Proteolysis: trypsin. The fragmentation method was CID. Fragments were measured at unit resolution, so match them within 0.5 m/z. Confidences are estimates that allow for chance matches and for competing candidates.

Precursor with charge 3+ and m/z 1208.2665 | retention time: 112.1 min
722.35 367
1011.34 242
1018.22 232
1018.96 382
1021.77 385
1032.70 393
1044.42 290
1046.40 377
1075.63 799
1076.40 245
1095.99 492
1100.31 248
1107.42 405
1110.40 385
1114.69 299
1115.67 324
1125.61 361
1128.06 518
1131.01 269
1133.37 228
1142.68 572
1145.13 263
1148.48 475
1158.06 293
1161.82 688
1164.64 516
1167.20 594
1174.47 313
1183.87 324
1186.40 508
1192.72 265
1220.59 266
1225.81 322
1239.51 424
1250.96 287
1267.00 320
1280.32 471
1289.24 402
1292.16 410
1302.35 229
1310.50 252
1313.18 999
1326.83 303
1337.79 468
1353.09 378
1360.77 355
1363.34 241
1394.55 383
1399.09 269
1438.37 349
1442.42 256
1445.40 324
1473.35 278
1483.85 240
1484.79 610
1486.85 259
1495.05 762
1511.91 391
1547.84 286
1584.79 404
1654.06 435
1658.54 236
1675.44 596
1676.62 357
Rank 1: unidentified